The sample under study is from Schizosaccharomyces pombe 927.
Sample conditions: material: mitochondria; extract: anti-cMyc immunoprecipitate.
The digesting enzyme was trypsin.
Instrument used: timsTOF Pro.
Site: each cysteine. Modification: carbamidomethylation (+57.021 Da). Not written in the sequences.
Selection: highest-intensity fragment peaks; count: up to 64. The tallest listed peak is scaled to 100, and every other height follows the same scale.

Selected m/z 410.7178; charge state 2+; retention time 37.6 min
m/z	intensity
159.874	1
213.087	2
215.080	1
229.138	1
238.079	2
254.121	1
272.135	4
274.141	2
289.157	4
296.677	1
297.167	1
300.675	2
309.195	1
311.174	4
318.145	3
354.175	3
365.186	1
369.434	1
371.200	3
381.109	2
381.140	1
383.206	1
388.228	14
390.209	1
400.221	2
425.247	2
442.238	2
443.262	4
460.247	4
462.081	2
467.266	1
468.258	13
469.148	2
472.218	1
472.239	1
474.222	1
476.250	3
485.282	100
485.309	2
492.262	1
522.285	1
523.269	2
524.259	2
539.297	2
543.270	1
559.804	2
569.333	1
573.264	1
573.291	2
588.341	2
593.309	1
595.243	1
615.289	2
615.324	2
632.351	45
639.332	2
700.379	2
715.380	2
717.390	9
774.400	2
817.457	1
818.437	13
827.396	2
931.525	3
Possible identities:
* STFPVNR [0.98]
Modifications: none | Precursor error: -3.5 ppm | Intensity explained: 63% | Backbone bonds with an ion: 4 of 6 | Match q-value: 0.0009 | Source protein: Uncharacterized protein C18G6.01c (SPAC18G6.01c, Q10102) | Protein positions: 180-186 | Protein's organism: Schizosaccharomyces pombe | Order not shown by the fragments: S1-T2, N6-R7
What each peak is: 485.282 is y(4) | 632.351 is y(5) | 388.228 is y(3) | 468.258 is y(4)-NH3 | 311.174 is int PVN | 272.135 is y(2)-NH3 | 289.157 is y(2) | 371.200 is y(3)-NH3 | 318.145 is b(3)-H2O | 715.380 is y(6)-H2O | 615.324 is y(5)-NH3